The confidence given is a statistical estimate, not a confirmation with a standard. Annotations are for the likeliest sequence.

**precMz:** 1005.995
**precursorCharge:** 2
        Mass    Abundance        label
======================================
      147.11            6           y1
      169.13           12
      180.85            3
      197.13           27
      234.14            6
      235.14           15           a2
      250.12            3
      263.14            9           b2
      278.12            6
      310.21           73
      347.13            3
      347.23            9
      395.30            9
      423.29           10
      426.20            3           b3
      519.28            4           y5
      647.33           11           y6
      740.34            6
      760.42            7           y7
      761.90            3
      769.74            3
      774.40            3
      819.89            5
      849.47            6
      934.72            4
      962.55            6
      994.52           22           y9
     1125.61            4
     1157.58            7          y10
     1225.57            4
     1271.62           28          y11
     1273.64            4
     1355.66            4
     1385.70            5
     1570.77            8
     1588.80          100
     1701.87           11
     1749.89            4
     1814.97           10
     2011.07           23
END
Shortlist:
1. YVYNSINYSFIQDASVK (almost certain, 98%)
Intensity explained: 23%
Bonds covered: 9 of 16
Protein: adenosine deaminase (SAMN05444388_10483, A0A1M5M8I1)
Protein positions: 434-450
Taxon: Flavobacterium johnsoniae
Measured neutral mass: 2009.975 Da
Order not fixed by the main ion series: Y1-V2, N4-I6, S9-F10, D13-V16

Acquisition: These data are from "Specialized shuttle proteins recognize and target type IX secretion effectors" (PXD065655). The sample analysed here came from Flavobacterium johnsoniae. Sample details: strain: CJ1827 (streptomycin-resistant derivative of ATCC 17061); material: cell lysate; medium: Casitone Yeast Extract (CYE); extract: anti-GFP co-immunoprecipitation after DSSO cross-linking. Proteolytic enzyme: trypsin. Acquisition was done on Q Exactive Plus. Where isotope peaks gave a fragment's charge, it was converted to its singly charged m/z.